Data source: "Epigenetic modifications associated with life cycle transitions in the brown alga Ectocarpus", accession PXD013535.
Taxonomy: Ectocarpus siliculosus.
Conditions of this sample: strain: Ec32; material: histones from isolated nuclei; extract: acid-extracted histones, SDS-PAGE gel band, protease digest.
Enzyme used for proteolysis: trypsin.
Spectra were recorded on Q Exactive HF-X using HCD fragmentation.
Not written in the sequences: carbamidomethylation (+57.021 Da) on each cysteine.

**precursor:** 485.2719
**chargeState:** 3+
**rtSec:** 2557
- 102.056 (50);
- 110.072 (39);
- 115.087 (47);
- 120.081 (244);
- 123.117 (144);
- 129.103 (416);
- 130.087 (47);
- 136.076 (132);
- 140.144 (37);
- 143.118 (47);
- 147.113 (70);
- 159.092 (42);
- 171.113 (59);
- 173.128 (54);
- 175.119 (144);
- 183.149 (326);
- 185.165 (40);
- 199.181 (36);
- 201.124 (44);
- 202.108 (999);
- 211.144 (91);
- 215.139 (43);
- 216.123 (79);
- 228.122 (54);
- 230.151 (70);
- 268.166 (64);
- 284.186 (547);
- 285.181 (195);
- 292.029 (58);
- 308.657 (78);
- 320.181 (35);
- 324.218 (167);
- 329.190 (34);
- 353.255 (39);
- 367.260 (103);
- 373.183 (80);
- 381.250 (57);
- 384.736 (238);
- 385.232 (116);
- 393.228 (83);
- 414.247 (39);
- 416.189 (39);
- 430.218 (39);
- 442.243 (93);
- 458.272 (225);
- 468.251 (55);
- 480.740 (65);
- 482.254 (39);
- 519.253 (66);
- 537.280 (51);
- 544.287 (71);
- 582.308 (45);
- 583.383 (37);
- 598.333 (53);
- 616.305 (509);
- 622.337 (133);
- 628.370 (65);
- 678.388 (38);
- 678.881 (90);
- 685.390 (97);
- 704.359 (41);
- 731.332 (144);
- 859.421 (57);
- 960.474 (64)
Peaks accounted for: y1 +R = 175.119, y4 +SQE = 519.253, y5 +P = 616.305, y5^2 = 308.657, y6 +D = 731.332, y7 +K = 859.421, y7^2 = 430.218, y8 +T = 960.474, y8^2 = 480.740, y9^2 +L = 537.280, y11^2 +GL = 622.337, y12^2 +L = 678.881, b2 +PL = 211.144, b3 +G = 268.166, b4 +L = 381.250, a2 = 183.149, a4 = 353.255, imm(E) = 102.056
Call: PLGLLTKDPSQER
P(correct): 99%
PTMs: none
Elemental formula: C63H108N18O21
Calculated mass: 1452.7936 Da
Bond coverage: 10 of 12
From protein: Light harvesting complex protein (LHCP24, D7FIR0)
Position in protein: 61-73
Organism: Ectocarpus siliculosus
Precursor neutral mass: 1452.794 Da
Order not shown by the fragments: S10-E12